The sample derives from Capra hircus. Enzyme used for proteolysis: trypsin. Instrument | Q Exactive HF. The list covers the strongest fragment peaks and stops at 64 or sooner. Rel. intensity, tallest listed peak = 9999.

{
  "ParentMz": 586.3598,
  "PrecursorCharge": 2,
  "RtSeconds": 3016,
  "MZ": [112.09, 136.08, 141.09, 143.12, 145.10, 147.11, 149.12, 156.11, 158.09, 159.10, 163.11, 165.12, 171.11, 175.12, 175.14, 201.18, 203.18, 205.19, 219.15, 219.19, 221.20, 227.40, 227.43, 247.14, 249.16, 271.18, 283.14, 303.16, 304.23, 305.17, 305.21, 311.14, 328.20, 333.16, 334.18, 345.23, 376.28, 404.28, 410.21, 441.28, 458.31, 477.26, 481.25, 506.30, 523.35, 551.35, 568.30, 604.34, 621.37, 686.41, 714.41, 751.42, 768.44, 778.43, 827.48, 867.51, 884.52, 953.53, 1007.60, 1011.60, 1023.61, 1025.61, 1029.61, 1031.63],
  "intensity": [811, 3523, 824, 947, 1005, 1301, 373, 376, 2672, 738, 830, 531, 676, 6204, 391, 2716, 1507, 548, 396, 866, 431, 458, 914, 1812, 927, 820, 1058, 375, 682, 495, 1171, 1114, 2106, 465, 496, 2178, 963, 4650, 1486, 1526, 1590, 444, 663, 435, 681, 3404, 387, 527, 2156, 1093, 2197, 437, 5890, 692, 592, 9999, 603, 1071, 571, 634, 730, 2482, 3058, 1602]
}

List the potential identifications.
[iTRAQ8plex]-VFYIGLR
Conf.: 0.99
Close rivals: n/a

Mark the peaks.
y1+	175.12
y3+	345.23
y4+	458.31
y5+	621.37
y6+	768.44
b1+	404.28
b2+	551.35
b3+	714.41
b5+	884.52
y1-NH3+	158.09
y2-NH3+	271.18
y3-NH3+	328.20
y4-NH3+	441.28
y5-NH3+	604.34
a1+	376.28
a2+	523.35
a3+	686.41
IG-CO internal	143.12
IG internal	171.11
FY-CO internal	283.14
FY internal	311.14
YIG internal	334.18
FYIG internal	481.25
imm R-NH3	112.09
imm Y	136.08
intact tag	305.21

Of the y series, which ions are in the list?
y1, y3, y4, y5 and y6.

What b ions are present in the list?
b1, b2, b3 and b5.